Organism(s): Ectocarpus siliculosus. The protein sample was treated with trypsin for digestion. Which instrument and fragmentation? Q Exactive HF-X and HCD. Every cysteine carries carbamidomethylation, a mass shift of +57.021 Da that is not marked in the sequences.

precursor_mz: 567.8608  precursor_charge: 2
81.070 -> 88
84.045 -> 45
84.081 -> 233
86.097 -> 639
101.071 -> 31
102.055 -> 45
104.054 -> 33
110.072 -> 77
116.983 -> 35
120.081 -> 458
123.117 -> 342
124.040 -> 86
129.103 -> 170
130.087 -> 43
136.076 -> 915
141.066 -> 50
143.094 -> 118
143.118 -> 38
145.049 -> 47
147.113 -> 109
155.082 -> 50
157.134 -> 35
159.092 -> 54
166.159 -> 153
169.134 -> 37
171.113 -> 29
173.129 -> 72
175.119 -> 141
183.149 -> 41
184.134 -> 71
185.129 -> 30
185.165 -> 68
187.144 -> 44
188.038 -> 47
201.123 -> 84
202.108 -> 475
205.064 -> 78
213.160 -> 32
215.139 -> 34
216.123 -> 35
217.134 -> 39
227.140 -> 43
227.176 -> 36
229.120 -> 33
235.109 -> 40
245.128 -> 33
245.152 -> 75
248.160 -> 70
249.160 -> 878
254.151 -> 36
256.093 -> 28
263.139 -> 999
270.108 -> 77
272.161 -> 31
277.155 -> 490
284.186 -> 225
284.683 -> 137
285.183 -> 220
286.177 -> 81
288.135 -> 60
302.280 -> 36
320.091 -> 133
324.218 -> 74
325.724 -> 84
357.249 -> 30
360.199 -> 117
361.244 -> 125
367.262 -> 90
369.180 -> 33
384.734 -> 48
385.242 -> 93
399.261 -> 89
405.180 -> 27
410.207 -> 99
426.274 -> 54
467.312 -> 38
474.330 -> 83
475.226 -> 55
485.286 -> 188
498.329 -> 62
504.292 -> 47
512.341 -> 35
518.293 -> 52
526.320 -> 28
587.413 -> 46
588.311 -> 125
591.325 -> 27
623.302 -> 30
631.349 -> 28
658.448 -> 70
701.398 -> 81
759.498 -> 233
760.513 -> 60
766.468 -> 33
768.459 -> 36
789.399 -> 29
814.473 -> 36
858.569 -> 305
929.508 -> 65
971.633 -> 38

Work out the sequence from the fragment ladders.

The precursor sits at m/z 567.8608 with charge 2+, so the neutral mass is 1133.707 Da.

y series from the C-terminal end, starting value H2O + H+ (19.018):
y1 147.113: +128.095 = K
y2 248.160: +101.047 = T
y3 361.244: +113.084 = L/I
y4 474.330: +113.086 = L/I
y5 587.413: +113.083 = L/I
y6 658.448: +71.035 = A
y7 759.498: +101.050 = T
y8 858.569: +99.071 = V
From the final y ion to the full peptide (MH+): 276.15 = a gap (could be L/I + Y, in either order)

These steps get as far as (276.15 Da)VTALLLTK, leaving the gaps open. L stands for leucine or isoleucine, which have the same mass.

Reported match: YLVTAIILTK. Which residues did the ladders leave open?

276.15 Da is YL, whose residues add up to 276.147.
Its calculated mass is 1133.706 Da, and the precursor gives 1133.707.

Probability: 99%
Interpreted peaks: 84.08 is immonium K-17, 86.10 is immonium L/I, 129.10 is y1-18, 130.09 is y1-17, 136.08 is immonium Y, 147.11 is y1, 248.16 is y2, 249.16 is a2, 254.15 is int. VTA-18, 272.16 is int. VTA, 277.16 is b2, 286.18 is int. TAI, 361.24 is y3, 385.24 is int. LVTA, 399.26 is int. TAII, 474.33 is y4, 587.41 is y5, 658.45 is y6, 759.50 is y7, 858.57 is y8